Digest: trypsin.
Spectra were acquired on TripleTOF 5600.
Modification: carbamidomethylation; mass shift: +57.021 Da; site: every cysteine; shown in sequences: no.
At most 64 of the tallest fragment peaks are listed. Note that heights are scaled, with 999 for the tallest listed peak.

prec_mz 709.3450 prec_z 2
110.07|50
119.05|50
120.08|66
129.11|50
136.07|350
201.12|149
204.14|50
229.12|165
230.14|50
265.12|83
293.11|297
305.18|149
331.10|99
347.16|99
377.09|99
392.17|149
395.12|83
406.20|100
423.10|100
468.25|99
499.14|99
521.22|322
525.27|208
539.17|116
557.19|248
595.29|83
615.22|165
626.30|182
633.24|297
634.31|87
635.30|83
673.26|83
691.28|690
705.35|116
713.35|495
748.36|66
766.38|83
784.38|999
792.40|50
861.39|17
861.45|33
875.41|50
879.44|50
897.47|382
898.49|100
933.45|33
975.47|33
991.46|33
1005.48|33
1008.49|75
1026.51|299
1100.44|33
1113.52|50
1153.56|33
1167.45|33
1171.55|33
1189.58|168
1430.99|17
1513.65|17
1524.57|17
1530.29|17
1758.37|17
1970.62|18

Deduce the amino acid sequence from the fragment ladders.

For the precursor at m/z 709.3450 in charge state 2+, the neutral mass is 1416.675 Da.

The y series goes from the C-terminus, and its starting value is water plus a proton (19.018):
y? 305.18: +286.16 = a gap that this step does not resolve
y? 468.25: +163.07 = Y
y? 525.27: +57.02 = G
y? 626.30: +101.03 = T
y? 784.38: +158.08 = possibly A + S, or G + T (order not shown)
y? 897.47: +113.09 = L/I
y? 1026.51: +129.04 = E
y? 1189.58: +163.07 = Y
Gap from the last y ion to MH+: 228.10 = possibly D + L/I, or E + V, or M + P, or N + N (order not shown)

Stepping through the b ions from the N-terminus, beginning from a proton (1.007):
b2 229.12: +228.11 = possibly D + L/I, or E + V, or M + P (order not shown)
b4 521.22: +292.10 = possibly E + Y (order not shown)
b5 634.31: +113.09 = L/I
b6 705.35: +71.04 = A
b? 1113.52: +408.17 = a gap that this step does not resolve
Subtract the last b ion from the whole peptide (MH+, less water): 286.15 = a gap that this step does not resolve

Between the cleavages of b 705.35 and y 626.30, by the precursor mass: 87.04 = S

What the steps support is [gap 228.11]YELASTGY[gap 286.16]; they leave the rest open. Each L may be isoleucine.

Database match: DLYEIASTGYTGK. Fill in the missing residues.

228.11 = DL (calculated 228.111)
286.16 = TGK (calculated 286.164)
Total: 1416.677 Da calculated, 1416.675 Da from the precursor.

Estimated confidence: 99%
Peak annotations: {"136.07": "immonium Y", "201.12": "a2", "229.12": "b2", "265.12": "int(YT)", "293.11": "int(YE)", "305.18": "y3", "468.25": "y4", "521.22": "b4", "525.27": "y5", "595.29": "y11²⁺", "626.30": "y6", "634.31": "b5", "705.35": "b6", "713.35": "y7", "766.38": "y8-H2O", "784.38": "y8", "875.41": "b8-H2O", "879.44": "y9-H2O", "897.47": "y9", "1008.49": "y10-H2O", "1026.51": "y10", "1113.52": "b10", "1171.55": "y11-H2O", "1189.58": "y11"}